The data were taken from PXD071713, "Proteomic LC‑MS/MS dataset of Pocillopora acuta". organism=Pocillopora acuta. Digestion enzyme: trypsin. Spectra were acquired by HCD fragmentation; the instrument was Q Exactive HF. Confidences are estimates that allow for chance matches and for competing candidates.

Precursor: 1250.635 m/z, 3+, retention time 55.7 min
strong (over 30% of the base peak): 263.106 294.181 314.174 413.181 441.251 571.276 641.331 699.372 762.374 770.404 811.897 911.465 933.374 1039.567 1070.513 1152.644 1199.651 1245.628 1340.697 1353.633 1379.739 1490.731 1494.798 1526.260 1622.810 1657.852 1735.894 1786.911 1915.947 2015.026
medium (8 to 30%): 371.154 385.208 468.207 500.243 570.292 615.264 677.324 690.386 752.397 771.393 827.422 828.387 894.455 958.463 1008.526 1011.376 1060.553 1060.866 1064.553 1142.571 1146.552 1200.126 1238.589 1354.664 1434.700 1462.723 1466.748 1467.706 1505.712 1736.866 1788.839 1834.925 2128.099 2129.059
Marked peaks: y2 +FK = 294.181, y3 +F = 441.251, y4 +E = 570.292, y5 +A = 641.331, y8 +GNV = 911.465, y9 +K = 1039.567, y10 +L = 1152.644, y12^2 +QV = 690.386, y13 +D = 1494.798, y14 +Y = 1657.852, y15 +E = 1786.911, y16 +E = 1915.947, y16^2 = 958.463, y17 +V = 2015.026, y18 +I = 2128.099, y18^2 = 1064.553, y24^2 = 1340.697, y28^2 = 1490.731, y29^2 +A = 1526.260, b3 +LEA = 314.174, b4 +A = 385.208, b6 +AD = 571.276, b7 +K = 699.372, b8 +A = 770.404, b9 +G = 827.422, b12 +GGE = 1070.513, b14 +PA = 1238.589, b15 +D = 1353.633, b15^2 = 677.324, b17^2 +LG = 762.374, b18 +V = 1622.810, b18^2 = 811.897, b19 +I = 1735.894, b20 +V = 1834.925, b8-H2O = 752.397, b17-H2O = 1505.712
First choice: LEAAADKAGGGEPADLGVIVEEYDQVLKGNVAEFFK
How sure: very strong
Competing matches: none
PTMs: none
Elemental formula: C168H261N41O56
Share of listed intensity explained: 66%
Bonds covered: 24 of 35
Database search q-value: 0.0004
From protein: Adenylyl cyclase-associated protein (pdam_00015675, A0A3M6TZD8)